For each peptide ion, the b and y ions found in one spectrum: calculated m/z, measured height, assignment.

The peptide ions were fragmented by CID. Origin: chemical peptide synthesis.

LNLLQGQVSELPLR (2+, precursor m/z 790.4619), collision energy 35
228.134 7 b2
341.218 28 b3
385.256 93 y3
454.302 13 b4
471.274 1 y8^2+
498.340 66 y4
499.785 14 y9^2+
563.814 5 y10^2+
582.361 18 b5
620.356 10 y11^2+
627.382 23 y5
639.382 6 b6
676.898 22 y12^2+
714.414 78 y6
733.920 4 y13^2+
767.441 12 b7
813.483 36 y7
866.509 28 b8
941.541 15 y8
953.541 7 b9
998.563 100 y9
1082.584 28 b10
1126.621 76 y10
1195.668 56 b11
1239.706 21 y11
1352.790 3 y12
1405.805 5 b13

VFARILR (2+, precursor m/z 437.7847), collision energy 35
175.119 70 y1
247.144 24 b2
279.198 3 y4^2+
288.203 13 y2
314.716 19 y5^2+
318.181 4 b3
388.250 29 y6^2+
401.287 29 y3
474.282 21 b4
557.388 3 y4
587.366 20 b5
628.425 10 y5
700.450 100 b6
775.494 3 y6

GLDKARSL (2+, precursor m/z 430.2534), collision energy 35
171.113 17 b2
219.134 4 y2
243.140 7 b5^2+
286.140 10 b3
287.687 34 y5^2+
321.190 14 b6^2+
345.201 100 y6^2+
364.706 14 b7^2+
375.235 22 y3
401.743 18 y7^2+
414.235 4 b4
446.272 88 y4
485.272 7 b5
574.367 41 y5
641.373 4 b6
689.394 57 y6
728.405 2 b7

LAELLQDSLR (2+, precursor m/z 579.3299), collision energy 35
175.119 3 y1
185.128 14 b2
288.203 7 y2
309.664 3 y5^2+
314.171 31 b3
366.206 5 y6^2+
375.235 16 y3
422.748 2 y7^2+
427.255 34 b4
487.269 29 y8^2+
490.262 46 y4
522.788 20 y9^2+
540.339 42 b5
618.321 100 y5
668.398 19 b6
731.405 92 y6
783.425 10 b7
844.489 46 y7
870.457 5 b8
973.531 34 y8
983.541 6 b9
1044.568 5 y9

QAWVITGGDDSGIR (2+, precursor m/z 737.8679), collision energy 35
345.224 1 y3
386.182 13 b3
432.257 6 y4
439.204 9 y9^2+
485.251 16 b4
545.280 3 y11^2+
547.283 6 y5
598.335 12 b5
638.320 7 y12^2+
662.310 3 y6
673.839 4 y13^2+
699.382 12 b6
719.332 37 y7
756.404 3 b7
776.353 58 y8
813.425 4 b8
877.401 100 y9
990.485 64 y10
1043.479 3 b10
1089.553 33 y11
1275.633 12 y12
1300.617 3 b13
1346.670 1 y13

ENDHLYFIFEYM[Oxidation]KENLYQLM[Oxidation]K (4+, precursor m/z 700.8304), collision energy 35
244.093 3 b2
268.149 2 y4^2+
294.148 3 y2
349.681 7 y5^2+
359.120 2 b3
386.667 2 b6^2+
394.878 2 y9^3+
406.223 5 y6^2+
407.232 12 y3
443.890 3 y10^3+
460.201 7 b7^2+
463.244 2 y7^2+
496.179 1 b4
498.244 6 y11^3+
516.743 21 b8^2+
527.766 3 y8^2+
535.291 29 y4
541.258 3 y12^3+
582.933 6 b13^3+
590.277 78 b9^2+
591.813 12 y9^2+
609.263 5 b5
625.947 11 b14^3+
627.976 13 y14^3+
654.798 32 b10^2+
663.961 12 b15^3+
665.331 25 y10^2+
676.998 11 y15^3+
731.353 3 y16^3+
736.330 8 b11^2+
746.862 70 y11^2+
756.010 11 b17^3+
769.048 2 y17^3+
772.326 10 b6
798.696 8 b18^3+
809.848 9 b12^2+
811.438 68 y6
814.734 2 y18^3+
836.391 8 b19^3+
853.076 5 y19^3+
873.895 9 b13^2+
884.918 100 y13^2+
891.091 2 y20^3+
919.394 28 b7
925.481 13 y7
938.417 13 b14^2+
941.460 8 y14^2+
995.438 42 b15^2+
1014.994 15 y15^2+
1032.479 29 b8
1051.980 33 b16^2+
1054.524 1 y8
1133.512 3 b17^2+
1179.547 4 b9
1182.619 1 y9
1197.541 3 b18^2+
1308.589 1 b10

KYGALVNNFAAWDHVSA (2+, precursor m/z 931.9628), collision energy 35
413.214 4 y4
420.224 1 b4
504.269 2 b9^2+
528.241 4 y5
533.308 3 b5
632.377 6 b6
714.321 8 y6
725.859 2 b13^2+
746.420 3 b7
757.873 1 y14^2+
785.358 11 y7
786.384 10 y15^2+
794.389 50 b14^2+
843.923 100 b15^2+
856.395 7 y8
860.462 5 b8
867.915 12 y16^2+
887.439 40 b16^2+
1003.463 4 y9
1007.531 3 b9
1078.568 7 b10
1117.506 3 y10
1149.605 8 b11
1231.549 10 y11
1330.617 4 y12
1335.684 8 b12
1443.702 2 y13
1450.711 10 b13
1571.760 2 y15